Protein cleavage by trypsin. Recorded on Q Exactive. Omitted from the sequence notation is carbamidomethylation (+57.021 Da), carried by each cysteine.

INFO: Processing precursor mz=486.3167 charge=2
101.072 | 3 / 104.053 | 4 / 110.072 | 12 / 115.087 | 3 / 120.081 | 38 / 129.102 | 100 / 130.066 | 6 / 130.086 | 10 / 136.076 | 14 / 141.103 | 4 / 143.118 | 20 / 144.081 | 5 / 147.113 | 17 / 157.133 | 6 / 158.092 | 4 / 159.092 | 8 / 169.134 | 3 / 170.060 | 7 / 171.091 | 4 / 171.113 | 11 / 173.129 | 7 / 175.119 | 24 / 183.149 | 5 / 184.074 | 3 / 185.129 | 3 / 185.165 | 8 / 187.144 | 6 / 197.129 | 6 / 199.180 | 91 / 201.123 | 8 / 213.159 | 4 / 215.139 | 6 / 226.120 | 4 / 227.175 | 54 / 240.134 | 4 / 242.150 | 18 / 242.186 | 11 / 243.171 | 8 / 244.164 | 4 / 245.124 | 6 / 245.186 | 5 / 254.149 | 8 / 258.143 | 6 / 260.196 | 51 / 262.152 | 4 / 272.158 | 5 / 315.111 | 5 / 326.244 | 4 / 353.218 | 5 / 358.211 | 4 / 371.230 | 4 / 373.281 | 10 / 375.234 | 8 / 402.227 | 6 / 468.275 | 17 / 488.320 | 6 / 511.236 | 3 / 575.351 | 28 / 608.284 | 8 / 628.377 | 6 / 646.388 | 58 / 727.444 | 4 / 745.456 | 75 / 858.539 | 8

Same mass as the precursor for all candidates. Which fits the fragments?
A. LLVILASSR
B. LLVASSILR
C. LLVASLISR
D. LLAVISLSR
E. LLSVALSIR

Choose C, LLVASLISR. How many b and y ions does each candidate match? 7 for A, 8 for B, 10 for C, 7 for D and 6 for E.

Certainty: 0.99
Fragment matches: 175.119 y1, 262.152 y2, 375.234 y3, 488.320 y4, 575.351 y5, 646.388 y6, 745.456 y7, 858.539 y8, 227.175 b2, 326.244 b3, 158.092 y1-17, 245.124 y2-17, 358.211 y3-17, 628.377 y6-18, 727.444 y7-18, 199.180 a2, 143.118 internal-VA-28, 171.113 internal-VA, 173.129 internal-SL-28, 185.165 internal-LV-28, 201.123 internal-SL, 213.159 internal-LV, 240.134 internal-VAS-18, 254.149 internal-ASL-18, 258.143 internal-VAS, 272.158 internal-ASL, 371.230 internal-LVAS